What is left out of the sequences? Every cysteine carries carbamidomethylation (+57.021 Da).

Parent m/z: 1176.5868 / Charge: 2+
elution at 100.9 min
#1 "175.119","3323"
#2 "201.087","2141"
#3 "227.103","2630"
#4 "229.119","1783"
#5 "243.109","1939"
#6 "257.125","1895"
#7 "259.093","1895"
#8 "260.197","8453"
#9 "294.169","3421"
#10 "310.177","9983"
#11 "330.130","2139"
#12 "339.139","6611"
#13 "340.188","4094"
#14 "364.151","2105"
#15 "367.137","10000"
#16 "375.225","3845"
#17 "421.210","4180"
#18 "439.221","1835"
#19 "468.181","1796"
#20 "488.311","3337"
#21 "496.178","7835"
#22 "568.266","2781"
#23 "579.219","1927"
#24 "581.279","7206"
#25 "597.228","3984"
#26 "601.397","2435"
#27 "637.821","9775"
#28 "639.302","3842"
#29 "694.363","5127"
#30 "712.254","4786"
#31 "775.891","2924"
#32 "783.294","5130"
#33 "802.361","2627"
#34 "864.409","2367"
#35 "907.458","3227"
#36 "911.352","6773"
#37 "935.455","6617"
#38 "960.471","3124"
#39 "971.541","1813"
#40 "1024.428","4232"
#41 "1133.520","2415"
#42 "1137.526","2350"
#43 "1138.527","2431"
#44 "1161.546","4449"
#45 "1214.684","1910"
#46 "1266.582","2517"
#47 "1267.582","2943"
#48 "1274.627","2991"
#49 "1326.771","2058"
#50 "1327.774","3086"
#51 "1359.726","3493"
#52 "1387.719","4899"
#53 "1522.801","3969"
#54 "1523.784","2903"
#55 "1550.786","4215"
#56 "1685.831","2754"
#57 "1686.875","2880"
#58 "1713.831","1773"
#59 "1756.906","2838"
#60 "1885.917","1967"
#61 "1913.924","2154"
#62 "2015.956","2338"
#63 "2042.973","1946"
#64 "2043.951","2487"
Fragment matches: y2 +YK (310.177), y3 +E (439.221), y4 +E (568.266), y5 +A (639.302), y6 +Y (802.361), b2 +RH (294.169), b6 (864.409), b7 +A (935.455), b9 +PE (1161.546), b9^2+ (581.279), b10 +L (1274.627), b10^2+ (637.821), b11 +L (1387.719), b11^2+ (694.363), b12 +Y (1550.786), b12^2+ (775.891), b13 +Y (1713.831), b15 +AE (1913.924), b16 +E (2042.973), y3-H2O (421.210), a7 (907.458), a11 (1359.726), int. AEE (330.130), int. PEL (340.188), int. YAE (364.151)
Possible peptides:
1) RHPYFYAPELLYYAEEYK, 0.99
Modified residues: none
Precursor error: +13.9 ppm
Explained intensity: 43%
Bond coverage: 11 of 17
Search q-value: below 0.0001
From protein: Albumin (ALB, P49064)
Position in protein: 169-186
Neutral mass: 2351.159 Da

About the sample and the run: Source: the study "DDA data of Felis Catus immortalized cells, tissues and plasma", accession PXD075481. Sample: Felis catus. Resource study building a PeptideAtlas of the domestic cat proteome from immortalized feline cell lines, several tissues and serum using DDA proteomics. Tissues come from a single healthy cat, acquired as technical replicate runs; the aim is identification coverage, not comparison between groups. The sample: material: brain tissue; health: healthy. Proteins were digested with trypsin. Instrument: Q Exactive HF; fragmentation: HCD.